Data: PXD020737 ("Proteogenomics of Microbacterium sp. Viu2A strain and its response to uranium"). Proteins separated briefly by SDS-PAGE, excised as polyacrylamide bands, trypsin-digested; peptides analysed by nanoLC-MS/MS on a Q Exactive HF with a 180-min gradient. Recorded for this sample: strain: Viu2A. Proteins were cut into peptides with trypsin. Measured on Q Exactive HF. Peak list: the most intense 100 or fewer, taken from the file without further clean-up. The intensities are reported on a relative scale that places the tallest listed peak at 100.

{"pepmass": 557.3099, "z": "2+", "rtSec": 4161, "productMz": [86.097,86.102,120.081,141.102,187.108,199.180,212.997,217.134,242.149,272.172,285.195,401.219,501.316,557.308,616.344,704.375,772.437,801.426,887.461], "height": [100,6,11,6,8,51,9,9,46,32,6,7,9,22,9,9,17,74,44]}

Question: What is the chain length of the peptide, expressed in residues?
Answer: 11 residues long.

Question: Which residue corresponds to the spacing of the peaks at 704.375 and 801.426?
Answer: The interval measures 97.051 and matches proline (P), residue mass 97.053.

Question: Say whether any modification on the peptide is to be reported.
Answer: No modifications to list.

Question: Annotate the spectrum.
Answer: y2+ at 272.172; y3+ at 401.219; y6+ at 704.375; y7+ at 801.426; b3+ at 242.149; precursor++ at 557.308; immonium L/I at 86.097; immonium F at 120.081

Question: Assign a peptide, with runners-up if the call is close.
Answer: AGLAPFGVEPR
P(correct): 0.90

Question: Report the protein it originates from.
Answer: Type I methionyl aminopeptidase (map, A0ACD4B3R9, Microbacterium maritypicum), residues 269 to 279; it is shared, with other genes numbering 1.

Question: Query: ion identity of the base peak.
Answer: The ion immonium L/I gives the peak at m/z 86.097; it corresponds to the immonium ion of leucine or isoleucine.